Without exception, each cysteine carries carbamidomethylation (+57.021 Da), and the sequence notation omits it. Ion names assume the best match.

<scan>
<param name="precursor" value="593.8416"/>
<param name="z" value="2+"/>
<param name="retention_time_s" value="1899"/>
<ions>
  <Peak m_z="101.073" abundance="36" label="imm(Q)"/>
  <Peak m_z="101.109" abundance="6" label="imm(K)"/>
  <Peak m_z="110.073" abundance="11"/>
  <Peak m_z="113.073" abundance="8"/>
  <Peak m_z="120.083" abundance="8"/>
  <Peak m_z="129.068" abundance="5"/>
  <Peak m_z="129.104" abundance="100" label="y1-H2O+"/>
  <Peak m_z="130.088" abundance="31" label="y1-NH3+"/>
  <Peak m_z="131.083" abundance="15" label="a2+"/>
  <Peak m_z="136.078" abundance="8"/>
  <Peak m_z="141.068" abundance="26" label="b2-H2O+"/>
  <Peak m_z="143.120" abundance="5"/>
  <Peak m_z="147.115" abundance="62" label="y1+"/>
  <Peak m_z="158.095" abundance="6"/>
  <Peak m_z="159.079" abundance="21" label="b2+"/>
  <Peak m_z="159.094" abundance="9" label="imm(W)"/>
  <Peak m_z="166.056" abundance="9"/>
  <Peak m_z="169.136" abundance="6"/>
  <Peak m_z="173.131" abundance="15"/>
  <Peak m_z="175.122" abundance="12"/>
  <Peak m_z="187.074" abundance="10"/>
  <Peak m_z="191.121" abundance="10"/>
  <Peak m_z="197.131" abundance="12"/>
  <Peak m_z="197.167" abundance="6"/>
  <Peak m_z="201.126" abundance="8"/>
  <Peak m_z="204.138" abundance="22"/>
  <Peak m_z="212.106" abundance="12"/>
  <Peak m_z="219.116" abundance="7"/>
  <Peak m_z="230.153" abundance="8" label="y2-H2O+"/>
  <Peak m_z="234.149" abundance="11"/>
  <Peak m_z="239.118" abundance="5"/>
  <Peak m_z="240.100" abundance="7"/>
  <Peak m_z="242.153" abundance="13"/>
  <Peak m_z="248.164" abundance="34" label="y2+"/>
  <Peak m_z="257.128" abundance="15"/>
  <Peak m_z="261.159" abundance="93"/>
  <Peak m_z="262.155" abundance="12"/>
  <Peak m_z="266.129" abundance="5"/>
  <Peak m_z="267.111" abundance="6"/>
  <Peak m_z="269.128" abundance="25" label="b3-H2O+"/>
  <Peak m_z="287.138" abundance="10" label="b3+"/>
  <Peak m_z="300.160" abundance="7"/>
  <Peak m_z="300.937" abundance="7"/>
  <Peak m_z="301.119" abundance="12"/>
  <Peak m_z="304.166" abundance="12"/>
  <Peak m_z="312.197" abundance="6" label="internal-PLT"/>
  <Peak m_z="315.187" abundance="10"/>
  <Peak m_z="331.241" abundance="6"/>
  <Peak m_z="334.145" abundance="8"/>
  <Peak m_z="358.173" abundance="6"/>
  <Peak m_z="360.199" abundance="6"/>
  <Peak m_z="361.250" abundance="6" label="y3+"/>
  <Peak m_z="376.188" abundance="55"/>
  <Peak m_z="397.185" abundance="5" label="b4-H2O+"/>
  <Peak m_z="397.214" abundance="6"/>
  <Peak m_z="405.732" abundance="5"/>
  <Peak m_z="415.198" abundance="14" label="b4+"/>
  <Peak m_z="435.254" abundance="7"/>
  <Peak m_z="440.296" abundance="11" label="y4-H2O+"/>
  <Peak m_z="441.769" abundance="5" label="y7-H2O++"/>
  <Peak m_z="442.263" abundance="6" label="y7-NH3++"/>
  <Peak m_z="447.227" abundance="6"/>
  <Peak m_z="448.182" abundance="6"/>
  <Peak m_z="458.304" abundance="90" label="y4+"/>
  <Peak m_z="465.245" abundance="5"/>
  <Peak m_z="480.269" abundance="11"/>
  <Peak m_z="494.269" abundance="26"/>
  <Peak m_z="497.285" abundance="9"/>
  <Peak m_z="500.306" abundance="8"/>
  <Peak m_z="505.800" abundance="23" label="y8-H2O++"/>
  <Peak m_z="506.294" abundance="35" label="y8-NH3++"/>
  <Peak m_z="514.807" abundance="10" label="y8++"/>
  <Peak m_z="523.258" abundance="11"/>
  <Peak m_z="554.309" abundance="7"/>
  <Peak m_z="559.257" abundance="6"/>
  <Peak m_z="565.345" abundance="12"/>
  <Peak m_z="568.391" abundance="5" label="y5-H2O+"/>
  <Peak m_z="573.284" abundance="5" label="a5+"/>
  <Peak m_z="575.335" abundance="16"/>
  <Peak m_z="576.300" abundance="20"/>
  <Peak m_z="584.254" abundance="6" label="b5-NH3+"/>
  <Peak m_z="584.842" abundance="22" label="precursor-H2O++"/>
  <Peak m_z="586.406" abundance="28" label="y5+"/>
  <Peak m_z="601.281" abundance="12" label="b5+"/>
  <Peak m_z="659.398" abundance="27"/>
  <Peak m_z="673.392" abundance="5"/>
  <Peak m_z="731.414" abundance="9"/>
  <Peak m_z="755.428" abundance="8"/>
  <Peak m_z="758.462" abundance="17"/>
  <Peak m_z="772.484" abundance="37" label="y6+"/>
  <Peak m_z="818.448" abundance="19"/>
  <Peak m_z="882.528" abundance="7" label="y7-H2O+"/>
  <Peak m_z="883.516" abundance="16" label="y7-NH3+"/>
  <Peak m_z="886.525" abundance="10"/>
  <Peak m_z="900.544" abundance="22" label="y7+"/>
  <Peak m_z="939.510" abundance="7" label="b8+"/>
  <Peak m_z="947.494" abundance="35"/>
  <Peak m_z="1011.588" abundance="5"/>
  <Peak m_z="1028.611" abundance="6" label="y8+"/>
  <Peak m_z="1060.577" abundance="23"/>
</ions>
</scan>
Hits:
- GTQQWKPLTK	0.99
Modified residues: none | Elemental formula: C54H87N15O15 | Intensity explained: 49% | Backbone bonds with an ion: 8 of 9 | Observed mass: 1185.669 Da | Order not fixed by the main ion series: G1-T2

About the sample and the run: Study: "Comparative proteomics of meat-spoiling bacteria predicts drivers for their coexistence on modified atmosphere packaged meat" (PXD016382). Experimental condition: material: bacterial cells; medium: meat simulation medium; time: exponential growth phase. The peptides come from proteins digested with trypsin. Fragment spectra were generated by HCD and measured on Q Exactive HF-X.